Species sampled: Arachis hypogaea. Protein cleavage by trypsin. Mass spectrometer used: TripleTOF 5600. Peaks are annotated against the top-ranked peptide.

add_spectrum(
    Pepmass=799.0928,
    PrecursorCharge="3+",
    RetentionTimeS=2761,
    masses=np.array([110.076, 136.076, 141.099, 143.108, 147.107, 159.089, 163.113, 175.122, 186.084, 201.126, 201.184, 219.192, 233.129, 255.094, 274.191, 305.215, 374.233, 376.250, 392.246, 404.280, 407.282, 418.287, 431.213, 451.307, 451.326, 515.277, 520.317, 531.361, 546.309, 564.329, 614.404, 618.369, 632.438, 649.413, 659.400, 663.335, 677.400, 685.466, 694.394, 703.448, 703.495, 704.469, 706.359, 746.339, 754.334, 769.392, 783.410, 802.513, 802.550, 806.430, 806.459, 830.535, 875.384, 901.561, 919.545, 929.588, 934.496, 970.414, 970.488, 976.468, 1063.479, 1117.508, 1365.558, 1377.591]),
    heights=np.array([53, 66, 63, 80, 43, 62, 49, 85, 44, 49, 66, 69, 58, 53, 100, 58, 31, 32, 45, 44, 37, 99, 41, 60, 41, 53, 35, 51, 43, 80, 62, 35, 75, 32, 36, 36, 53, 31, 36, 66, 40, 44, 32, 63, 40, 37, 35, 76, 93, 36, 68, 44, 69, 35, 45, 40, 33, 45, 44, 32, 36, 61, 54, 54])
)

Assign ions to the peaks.
y1 +R: 175.122
y7: 754.334
y9 +TD: 970.414
y10 +F: 1117.508
y12 +PY: 1377.591
b1 +(+304.21)-S: 392.246
b3 +AT: 564.329
b4 +I: 677.400
b5 +E: 806.459
b6 +I: 919.545
b3-H2O: 546.309
b4-H2O: 659.400
immonium Y: 136.076
whole tag: 305.215

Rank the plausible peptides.
#1 (+304.21)-SATIEIVPYFTDSFGNSSR	99%

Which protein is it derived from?
Serine/threonine-protein phosphatase 2A activator (Ahy_A03g017035, A0A445E5B9), residues 200 to 218.

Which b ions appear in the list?
b1, b3, b4, b5 and b6.

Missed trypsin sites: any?
None were missed.

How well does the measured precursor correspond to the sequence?
The m/z calculates to 799.0743, so the error is +23.2 ppm.